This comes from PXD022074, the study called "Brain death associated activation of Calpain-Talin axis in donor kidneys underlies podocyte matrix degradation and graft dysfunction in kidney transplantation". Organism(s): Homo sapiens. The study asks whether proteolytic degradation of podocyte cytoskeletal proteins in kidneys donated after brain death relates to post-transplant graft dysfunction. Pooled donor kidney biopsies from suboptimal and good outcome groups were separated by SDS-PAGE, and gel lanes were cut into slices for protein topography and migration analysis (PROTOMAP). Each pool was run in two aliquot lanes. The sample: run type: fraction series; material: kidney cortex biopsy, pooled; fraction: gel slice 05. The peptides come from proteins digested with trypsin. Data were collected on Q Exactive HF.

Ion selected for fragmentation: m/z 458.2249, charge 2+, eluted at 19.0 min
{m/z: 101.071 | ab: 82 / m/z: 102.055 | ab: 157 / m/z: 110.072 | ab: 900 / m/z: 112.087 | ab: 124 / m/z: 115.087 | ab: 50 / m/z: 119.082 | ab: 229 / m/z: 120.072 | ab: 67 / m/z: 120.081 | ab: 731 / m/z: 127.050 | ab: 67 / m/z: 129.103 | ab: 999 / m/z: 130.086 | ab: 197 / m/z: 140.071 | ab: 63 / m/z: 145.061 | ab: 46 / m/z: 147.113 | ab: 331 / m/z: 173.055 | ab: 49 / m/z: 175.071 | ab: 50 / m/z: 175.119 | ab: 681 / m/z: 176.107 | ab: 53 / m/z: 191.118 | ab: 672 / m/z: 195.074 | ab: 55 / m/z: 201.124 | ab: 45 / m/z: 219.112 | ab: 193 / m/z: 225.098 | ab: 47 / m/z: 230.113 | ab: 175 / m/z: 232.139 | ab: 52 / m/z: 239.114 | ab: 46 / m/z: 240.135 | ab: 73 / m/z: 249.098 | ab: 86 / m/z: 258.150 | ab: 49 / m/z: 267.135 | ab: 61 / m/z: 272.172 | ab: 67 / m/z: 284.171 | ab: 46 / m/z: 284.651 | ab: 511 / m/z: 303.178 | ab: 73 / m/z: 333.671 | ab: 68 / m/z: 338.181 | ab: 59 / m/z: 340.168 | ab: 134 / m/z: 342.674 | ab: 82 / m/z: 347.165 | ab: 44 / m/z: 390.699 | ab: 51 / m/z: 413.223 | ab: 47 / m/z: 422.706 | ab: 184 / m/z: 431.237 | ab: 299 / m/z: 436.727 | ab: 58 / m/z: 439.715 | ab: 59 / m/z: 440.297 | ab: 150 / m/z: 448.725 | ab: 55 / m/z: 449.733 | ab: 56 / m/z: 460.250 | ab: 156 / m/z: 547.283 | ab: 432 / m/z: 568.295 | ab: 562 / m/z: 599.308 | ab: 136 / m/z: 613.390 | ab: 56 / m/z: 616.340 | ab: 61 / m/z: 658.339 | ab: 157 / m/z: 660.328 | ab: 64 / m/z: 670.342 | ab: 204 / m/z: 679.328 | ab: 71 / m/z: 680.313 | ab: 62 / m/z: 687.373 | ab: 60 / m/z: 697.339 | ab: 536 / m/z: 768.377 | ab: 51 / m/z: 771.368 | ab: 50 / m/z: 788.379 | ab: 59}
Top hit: AFEHQQR
ID confidence: high
PTMs: none | Formula: C39H58N14O12 | Mass error: -0.7 ppm | Backbone bonds with an ion: 6 of 6 | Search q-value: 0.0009 | Protein's organism: Homo sapiens | Stretches of unproven order: none
Ions assigned:
ion	m/z
immonium Q	101.071
immonium E	102.055
immonium H	110.072
immonium R-NH3	112.087
immonium F	120.081
y1	175.119
a2	191.118
b2	219.112
y4^2	284.651
y2	303.178
y5-H2O^2	340.168
y3-H2O	413.223
y6^2	422.706
y3	431.237
y4	568.295
y5-H2O	679.328
y5-NH3	680.313
y5	697.339